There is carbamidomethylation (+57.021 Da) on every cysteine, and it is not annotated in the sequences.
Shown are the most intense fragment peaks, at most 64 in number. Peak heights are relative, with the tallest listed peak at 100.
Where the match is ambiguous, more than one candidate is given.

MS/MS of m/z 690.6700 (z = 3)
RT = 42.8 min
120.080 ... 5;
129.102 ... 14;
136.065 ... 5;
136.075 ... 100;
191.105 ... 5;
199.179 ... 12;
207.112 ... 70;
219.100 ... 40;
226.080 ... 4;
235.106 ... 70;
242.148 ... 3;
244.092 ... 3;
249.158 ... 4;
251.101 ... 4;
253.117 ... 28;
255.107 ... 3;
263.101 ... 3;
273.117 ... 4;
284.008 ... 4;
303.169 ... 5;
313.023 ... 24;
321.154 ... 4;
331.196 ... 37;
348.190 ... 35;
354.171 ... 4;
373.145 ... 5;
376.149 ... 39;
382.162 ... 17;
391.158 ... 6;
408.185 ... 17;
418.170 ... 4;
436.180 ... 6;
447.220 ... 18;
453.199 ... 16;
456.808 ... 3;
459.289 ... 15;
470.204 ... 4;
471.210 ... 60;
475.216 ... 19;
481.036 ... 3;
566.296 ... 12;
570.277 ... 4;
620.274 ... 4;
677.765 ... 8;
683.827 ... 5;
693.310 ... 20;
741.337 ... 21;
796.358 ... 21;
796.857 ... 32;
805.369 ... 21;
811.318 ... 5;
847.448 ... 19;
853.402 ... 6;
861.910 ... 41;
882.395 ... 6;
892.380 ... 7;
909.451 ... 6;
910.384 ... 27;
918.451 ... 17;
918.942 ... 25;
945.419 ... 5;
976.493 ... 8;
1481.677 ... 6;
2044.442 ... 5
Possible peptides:
  AYLLQN[Deamidated]FNEEGTTEKPSK [95%]
Precursor error: -3.4 ppm
Explained intensity: 56%
Bond coverage: 10 of 17
Precursor neutral mass: 2068.988 Da
Order taken from the database: A1-Y2, F7-E9, G11-E14, S17-K18
Peak identities:
120.080 ... 5 [imm(F)];
129.102 ... 14 [y1-H2O];
136.065 ... 5 [?];
136.075 ... 100 [imm(Y)];
191.105 ... 5 [?];
199.179 ... 12 [?];
207.112 ... 70 [a2];
219.100 ... 40 [?];
226.080 ... 4 [?];
235.106 ... 70 [b2];
242.148 ... 3 [internal LQ];
244.092 ... 3 [internal QN[Deamidated]];
249.158 ... 4 [?];
251.101 ... 4 [?];
253.117 ... 28 [?];
255.107 ... 3 [?];
263.101 ... 3 [internal N[Deamidated]F];
273.117 ... 4 [?];
284.008 ... 4 [?];
303.169 ... 5 [?];
313.023 ... 24 [?];
321.154 ... 4 [?];
331.196 ... 37 [y3];
348.190 ... 35 [b3];
354.171 ... 4 [?];
373.145 ... 5 [?];
376.149 ... 39 [?];
382.162 ... 17 [?];
391.158 ... 6 [internal QN[Deamidated]F];
408.185 ... 17 [?];
418.170 ... 4 [?];
436.180 ... 6 [?];
447.220 ... 18 [?];
453.199 ... 16 [?];
456.808 ... 3 [?];
459.289 ... 15 [y4];
470.204 ... 4 [?];
471.210 ... 60 [?];
475.216 ... 19 [?];
481.036 ... 3 [?];
566.296 ... 12 [?];
570.277 ... 4 [?];
620.274 ... 4 [?];
677.765 ... 8 [?];
683.827 ... 5 [y12 2+];
693.310 ... 20 [?];
741.337 ... 21 [y13 2+];
796.358 ... 21 [y14-H2O 2+];
796.857 ... 32 [y14-NH3 2+];
805.369 ... 21 [y14 2+];
811.318 ... 5 [?];
847.448 ... 19 [y8];
853.402 ... 6 [y15-NH3 2+];
861.910 ... 41 [y15 2+];
882.395 ... 6 [?];
892.380 ... 7 [?];
909.451 ... 6 [y16-H2O 2+];
910.384 ... 27 [?];
918.451 ... 17 [y16 2+];
918.942 ... 25 [b16 2+];
945.419 ... 5 [?];
976.493 ... 8 [y9];
1481.677 ... 6 [y13];
2044.442 ... 5 [?]

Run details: The sample derives from Homo sapiens. The digestion used trypsin. Fragmentation | HCD.